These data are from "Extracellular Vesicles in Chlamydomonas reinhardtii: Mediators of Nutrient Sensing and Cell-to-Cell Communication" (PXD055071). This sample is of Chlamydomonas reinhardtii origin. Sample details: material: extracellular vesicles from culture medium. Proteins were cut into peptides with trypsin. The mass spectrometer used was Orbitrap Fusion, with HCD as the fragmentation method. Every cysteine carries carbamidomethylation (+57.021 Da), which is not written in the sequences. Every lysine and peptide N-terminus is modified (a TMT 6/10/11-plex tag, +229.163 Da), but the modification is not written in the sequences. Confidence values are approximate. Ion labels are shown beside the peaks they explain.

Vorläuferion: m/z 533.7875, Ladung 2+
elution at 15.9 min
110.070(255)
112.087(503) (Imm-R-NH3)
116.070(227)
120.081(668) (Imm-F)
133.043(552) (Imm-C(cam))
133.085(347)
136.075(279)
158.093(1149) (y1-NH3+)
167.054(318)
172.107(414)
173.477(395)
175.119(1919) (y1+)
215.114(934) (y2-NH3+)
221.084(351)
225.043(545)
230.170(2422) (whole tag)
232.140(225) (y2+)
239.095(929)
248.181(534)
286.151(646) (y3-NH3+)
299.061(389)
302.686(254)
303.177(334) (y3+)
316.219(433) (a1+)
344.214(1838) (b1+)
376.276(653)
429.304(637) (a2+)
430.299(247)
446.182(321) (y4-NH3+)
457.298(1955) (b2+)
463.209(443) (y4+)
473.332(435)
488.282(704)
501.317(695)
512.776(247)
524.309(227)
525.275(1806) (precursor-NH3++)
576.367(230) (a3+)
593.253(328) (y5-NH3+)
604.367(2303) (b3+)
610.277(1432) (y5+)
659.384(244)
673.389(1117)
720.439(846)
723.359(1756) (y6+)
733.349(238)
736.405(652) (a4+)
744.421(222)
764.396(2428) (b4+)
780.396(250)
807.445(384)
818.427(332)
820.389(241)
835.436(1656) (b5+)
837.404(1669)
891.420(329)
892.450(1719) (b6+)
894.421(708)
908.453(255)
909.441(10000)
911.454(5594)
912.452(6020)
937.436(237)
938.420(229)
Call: NIFCAGR, near certain, 99%
Modifications: only the fixed ones | Elemental formula: C43[13C]4H76N13[15N]O12S | Error: +1.1 ppm | Cleavages seen: 6 of 6 | From protein: T-complex protein 1 subunit eta (CHLRE_01g026550v5, A0A2K3E6E9) | Residues: 312-318 | Taxon: Chlamydomonas reinhardtii | Precursor neutral mass: 1065.560 Da | Order not shown by the fragments: none